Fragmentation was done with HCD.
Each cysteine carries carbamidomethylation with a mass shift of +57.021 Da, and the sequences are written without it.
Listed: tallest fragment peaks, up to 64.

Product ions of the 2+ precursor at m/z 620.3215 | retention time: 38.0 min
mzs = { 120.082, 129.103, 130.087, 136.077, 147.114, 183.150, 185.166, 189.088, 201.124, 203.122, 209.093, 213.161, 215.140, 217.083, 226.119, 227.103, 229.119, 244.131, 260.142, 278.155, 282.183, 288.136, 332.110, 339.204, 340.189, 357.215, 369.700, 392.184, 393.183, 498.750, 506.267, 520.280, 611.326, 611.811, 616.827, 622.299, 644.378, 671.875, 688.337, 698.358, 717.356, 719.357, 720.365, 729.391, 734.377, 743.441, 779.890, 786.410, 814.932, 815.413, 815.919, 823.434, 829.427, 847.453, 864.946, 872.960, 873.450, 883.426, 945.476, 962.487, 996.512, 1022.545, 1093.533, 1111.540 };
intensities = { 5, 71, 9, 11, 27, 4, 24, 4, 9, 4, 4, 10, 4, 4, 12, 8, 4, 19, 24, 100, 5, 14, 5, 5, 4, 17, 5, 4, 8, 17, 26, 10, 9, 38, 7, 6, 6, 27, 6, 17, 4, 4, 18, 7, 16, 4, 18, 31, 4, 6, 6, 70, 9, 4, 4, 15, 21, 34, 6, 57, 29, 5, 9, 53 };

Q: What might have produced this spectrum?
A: KDIYVDLDMK - 0.99

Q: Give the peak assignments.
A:
ion	m/z
y1	147.114
y2	278.155
y3	393.183
y4	506.267
y6	720.365
y7	883.426
y8	996.512
y9	1111.540
b2	244.131
b3	357.215
b4	520.280
b6	734.377
b7	847.453
b8	962.487
b9	1093.533
y1-H2O	129.103
y1-NH3	130.087
b2-H2O	226.119
b2-NH3	227.103
b3-H2O	339.204
b3-NH3	340.189
b6-NH3	717.356
prec-NH3 2+	611.811
int DI-CO	201.124
int DI	229.119
int DIY	392.184
Y immonium	136.077

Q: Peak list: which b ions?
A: b2, b3, b4, b6, b7, b8 and b9.

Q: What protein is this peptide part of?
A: Coagulation factor XI (F11, P03951), residues 112 to 121.